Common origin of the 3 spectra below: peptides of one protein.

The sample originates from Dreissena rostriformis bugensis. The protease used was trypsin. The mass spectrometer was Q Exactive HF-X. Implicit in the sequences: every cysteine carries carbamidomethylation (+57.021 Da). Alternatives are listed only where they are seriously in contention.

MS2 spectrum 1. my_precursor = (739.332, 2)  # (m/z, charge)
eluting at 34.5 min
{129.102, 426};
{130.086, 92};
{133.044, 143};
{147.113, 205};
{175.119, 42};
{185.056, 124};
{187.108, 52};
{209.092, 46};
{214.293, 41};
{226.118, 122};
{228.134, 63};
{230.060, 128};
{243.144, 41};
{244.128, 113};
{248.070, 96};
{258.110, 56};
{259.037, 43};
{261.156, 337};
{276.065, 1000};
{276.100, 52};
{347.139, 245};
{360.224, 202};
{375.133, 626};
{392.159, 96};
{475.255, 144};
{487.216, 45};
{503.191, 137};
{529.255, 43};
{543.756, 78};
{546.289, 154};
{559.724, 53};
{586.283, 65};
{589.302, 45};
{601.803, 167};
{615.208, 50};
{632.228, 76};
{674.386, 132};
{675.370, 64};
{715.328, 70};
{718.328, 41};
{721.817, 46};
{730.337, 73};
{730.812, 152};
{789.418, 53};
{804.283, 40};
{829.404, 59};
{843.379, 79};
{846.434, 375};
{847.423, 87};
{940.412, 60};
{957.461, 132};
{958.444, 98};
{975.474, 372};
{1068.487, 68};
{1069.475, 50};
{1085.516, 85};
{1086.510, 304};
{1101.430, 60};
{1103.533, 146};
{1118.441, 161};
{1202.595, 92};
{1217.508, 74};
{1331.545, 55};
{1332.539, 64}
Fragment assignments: 129.102 -> y1-H2O | 130.086 -> y1-NH3 | 133.044 -> a1 | 147.113 -> y1 | 228.134 -> VQ internal | 243.144 -> y2-H2O | 244.128 -> y2-NH3 | 248.070 -> a2 | 258.110 -> QE internal | 261.156 -> y2 | 276.065 -> b2 | 347.139 -> a3 | 360.224 -> y3 | 375.133 -> b3 | 475.255 -> y4 | 503.191 -> b4 | 543.756 -> y10-NH3(2+) | 546.289 -> y5 | 559.724 -> b10(2+) | 601.803 -> y11(2+) | 615.208 -> b5-NH3 | 632.228 -> b5 | 674.386 -> y6 | 730.812 -> precursor-NH3(2+) | 789.418 -> y7 | 804.283 -> b7 | 829.404 -> y8-NH3 | 846.434 -> y8 | 957.461 -> y9-H2O | 958.444 -> y9-NH3 | 975.474 -> y9 | 1085.516 -> y10-H2O | 1086.510 -> y10-NH3 | 1103.533 -> y10 | 1118.441 -> b10 | 1202.595 -> y11 | 1217.508 -> b11 | 1331.545 -> b12 | 1332.539 -> b12 13C
Putative peptide: CDVQEGDKADVNK
Est. probability: 99%

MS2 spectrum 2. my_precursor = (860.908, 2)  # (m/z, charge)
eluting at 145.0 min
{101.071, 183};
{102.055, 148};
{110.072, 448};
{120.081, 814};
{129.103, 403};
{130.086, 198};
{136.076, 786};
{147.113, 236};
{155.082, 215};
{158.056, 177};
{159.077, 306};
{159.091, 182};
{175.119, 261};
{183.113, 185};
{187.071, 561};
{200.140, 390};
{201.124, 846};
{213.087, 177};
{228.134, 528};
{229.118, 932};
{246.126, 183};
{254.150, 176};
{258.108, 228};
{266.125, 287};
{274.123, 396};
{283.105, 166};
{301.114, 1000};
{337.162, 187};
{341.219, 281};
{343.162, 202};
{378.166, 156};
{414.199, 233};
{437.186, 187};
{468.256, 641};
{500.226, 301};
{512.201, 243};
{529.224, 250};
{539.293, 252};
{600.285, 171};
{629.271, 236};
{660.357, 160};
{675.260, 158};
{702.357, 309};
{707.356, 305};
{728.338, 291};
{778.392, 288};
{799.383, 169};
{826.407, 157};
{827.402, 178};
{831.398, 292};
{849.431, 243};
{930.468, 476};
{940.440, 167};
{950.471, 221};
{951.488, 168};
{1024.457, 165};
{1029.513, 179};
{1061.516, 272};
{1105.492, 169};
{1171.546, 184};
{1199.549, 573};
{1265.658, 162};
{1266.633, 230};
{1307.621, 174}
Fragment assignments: 101.071 -> Q immonium | 102.055 -> E immonium | 110.072 -> H immonium | 136.076 -> Y immonium | 159.077 -> a2 | 187.071 -> b2 | 283.105 -> b3-H2O | 301.114 -> b3 | 337.162 -> AHQ internal | 343.162 -> NLD internal | 378.166 -> DYV internal | 414.199 -> b4 | 468.256 -> y4 | 500.226 -> YAHQ internal | 512.201 -> b5-NH3 | 529.224 -> b5 | 539.293 -> y5 | 675.260 -> b6-NH3 | 702.357 -> y6 | 831.398 -> y7 | 930.468 -> y8 | 1307.621 -> y11
Putative peptide: DANLDYVVEYAHQAL
Est. probability: 99%

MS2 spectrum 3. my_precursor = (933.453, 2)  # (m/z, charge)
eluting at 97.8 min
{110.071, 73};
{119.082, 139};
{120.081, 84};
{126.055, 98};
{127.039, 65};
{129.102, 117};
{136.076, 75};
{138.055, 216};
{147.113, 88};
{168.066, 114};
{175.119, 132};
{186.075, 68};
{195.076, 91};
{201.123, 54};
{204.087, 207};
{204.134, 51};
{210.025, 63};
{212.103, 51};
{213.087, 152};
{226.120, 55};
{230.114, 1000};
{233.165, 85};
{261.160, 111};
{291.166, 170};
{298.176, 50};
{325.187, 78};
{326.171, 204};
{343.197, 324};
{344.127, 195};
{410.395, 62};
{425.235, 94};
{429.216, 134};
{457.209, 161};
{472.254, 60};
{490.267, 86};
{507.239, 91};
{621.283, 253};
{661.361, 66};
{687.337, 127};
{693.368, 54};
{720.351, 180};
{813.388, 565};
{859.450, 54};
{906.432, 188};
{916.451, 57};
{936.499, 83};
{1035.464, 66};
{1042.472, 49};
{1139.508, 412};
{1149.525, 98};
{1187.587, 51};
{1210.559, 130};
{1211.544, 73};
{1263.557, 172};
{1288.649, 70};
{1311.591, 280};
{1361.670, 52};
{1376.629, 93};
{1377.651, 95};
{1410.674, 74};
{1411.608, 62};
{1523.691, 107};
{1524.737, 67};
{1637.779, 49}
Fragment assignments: 120.081 -> F immonium | 129.102 -> y1-H2O | 147.113 -> y1 | 204.134 -> y2 | 212.103 -> b2-H2O | 213.087 -> b2-NH3 | 230.114 -> b2 | 233.165 -> IF-CO internal | 261.160 -> IF internal | 291.166 -> y3 | 325.187 -> b3-H2O | 326.171 -> b3-NH3 | 343.197 -> b3 | 472.254 -> b4-H2O | 490.267 -> b4 | 507.239 -> y5 | 621.283 -> y6 | 720.351 -> y7 | 906.432 -> y8 | 1035.464 -> y9 | 1149.525 -> y10 | 1263.557 -> y11 | 1376.629 -> y12
Putative peptide: TQIFINNEWVNSESGK
Est. probability: 99%

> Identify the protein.
Aldehyde dehydrogenase (DPMN_143499, A0A9D4GH85, Dreissena polymorpha).

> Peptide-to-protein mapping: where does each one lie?
TQIFINNEWVNSESGK (16-31), CDVQEGDKADVNK (45-57), DANLDYVVEYAHQAL (276-290).

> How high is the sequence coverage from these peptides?
Of 495 residues, they cover 44 (9%).